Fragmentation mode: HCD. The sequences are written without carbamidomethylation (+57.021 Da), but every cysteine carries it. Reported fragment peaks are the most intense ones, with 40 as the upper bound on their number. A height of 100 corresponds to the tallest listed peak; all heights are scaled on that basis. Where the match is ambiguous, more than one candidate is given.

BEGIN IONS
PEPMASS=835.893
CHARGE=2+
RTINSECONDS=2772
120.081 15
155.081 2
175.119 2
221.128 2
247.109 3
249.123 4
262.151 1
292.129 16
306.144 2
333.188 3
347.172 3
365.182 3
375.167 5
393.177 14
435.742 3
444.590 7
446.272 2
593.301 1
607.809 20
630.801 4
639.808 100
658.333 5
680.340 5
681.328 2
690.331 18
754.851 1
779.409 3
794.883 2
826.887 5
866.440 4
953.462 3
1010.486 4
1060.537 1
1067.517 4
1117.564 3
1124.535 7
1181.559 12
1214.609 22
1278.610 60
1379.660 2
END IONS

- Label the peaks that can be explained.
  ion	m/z
y1	175.119
y2	262.151
y3	333.188
y4	446.272
y5	593.301
y6	680.340
y7	779.409
y8	866.440
y10	1010.486
y11	1067.517
y12	1124.535
y13	1181.559
y14	1278.610
y14++	639.808
y15	1379.660
y15++	690.331
b3	292.129
b4	393.177
y12-CH4SO	1060.537
y13-CH4SO	1117.564
y14-CH4SO	1214.609
y14-CH4SO++	607.809
y14-H2O++	630.801
y15-CH4SO++	658.333
y15-H2O++	681.328
b4-H2O	375.167
a4	365.182
precursor-H2O++	826.887
internal-PG	155.081
internal-FT-CO	221.128
internal-FT	249.123
internal-GFT	306.144
immonium F	120.081

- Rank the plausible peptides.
  SGFTPGGGGSSVSM[Oxidation]IASR
Confidence: very strong